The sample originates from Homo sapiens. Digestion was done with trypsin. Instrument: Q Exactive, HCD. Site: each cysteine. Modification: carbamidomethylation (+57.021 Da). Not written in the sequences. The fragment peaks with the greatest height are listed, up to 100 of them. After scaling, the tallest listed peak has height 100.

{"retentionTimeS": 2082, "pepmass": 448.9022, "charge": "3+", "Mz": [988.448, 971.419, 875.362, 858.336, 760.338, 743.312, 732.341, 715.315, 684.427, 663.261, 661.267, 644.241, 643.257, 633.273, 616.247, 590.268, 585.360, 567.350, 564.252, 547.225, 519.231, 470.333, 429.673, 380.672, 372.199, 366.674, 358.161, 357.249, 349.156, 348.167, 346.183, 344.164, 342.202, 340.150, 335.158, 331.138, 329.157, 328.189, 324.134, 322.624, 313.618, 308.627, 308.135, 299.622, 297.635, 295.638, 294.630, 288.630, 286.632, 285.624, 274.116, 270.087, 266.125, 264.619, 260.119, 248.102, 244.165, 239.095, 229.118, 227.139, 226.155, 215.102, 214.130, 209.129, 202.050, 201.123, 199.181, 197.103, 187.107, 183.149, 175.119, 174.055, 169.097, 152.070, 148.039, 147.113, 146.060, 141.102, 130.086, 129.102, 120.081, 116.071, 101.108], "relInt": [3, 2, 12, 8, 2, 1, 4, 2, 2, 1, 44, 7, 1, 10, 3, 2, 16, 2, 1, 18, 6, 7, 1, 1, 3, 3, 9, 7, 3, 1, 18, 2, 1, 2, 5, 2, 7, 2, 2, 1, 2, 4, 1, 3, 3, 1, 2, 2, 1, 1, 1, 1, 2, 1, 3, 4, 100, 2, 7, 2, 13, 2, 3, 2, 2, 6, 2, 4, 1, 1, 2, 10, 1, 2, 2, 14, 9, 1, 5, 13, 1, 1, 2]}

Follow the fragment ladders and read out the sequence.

In neutral form, the 3+ precursor at m/z 448.9022 has a mass of 1343.685 Da.

Reading the y ions from the C-terminus, with water plus a proton (19.018) as the start:
y1 147.113: +128.095 = K
y2 244.165: +97.052 = P
y3 357.249: +113.084 = L/I
y4 470.333: +113.084 = L/I
y5 585.360: +115.027 = D
y6 684.427: +99.067 = V
From the end of the y ladder to the whole peptide (MH+): 660.27 = a gap of unknown composition

b ions: N-terminus first, starting mass one proton (1.007):
b2 214.130: +213.123 = a gap that fits G + R, or N + V (order open)
b3 329.157: +115.027 = D
b(n) 547.225: +218.068 = a gap that fits A + M(+15.99), or M + S (order open)
b(n) 661.267: +114.042 = N
b(n) 760.338: +99.071 = V
b(n) 875.362: +115.024 = D
b(n) 988.448: +113.086 = L/I
What remains between the final b ion and the whole peptide (MH+, less water)? 338.23 = a gap of unknown composition

That gives <gap 213.123>D<gap 218.068>NVDLLPK; these steps do not settle the rest. I and L are not distinguished.

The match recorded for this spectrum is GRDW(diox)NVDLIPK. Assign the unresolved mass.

Gap 213.123 -> GR (213.123)
Gap 218.068 -> W(diox) (218.069)
Whole peptide: calculated 1343.683 Da, measured 1343.685.

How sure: 90%
Fragment ions:
y2: 244.165
b5: 661.267
b4: 547.225
y5: 585.360
y1: 147.113
y1-H2O: 129.102
y2-H2O: 226.155
b7: 875.362
a5: 633.273
b7-NH3: 858.336
y3: 357.249
b5-NH3: 644.241
b3: 329.157
DL internal: 229.118
y4: 470.333
a4: 519.231
DL-CO internal: 201.123
y1-NH3: 130.086
a6: 732.341
b2-NH3: 197.103
b2: 214.130
b8: 988.448
b8-NH3: 971.419
b6: 760.338
y5-H2O: 567.350
y6: 684.427
VD internal: 215.102
Imm-K: 101.108
b5^2+: 331.138
y2-NH3: 227.139
b5-NH3^2+: 322.624
b6^2+: 380.672
b6-NH3: 743.312
b4^2+: 274.116
b7-NH3^2+: 429.673
b5-H2O: 643.257
DLI internal: 342.202
VD-CO internal: 187.107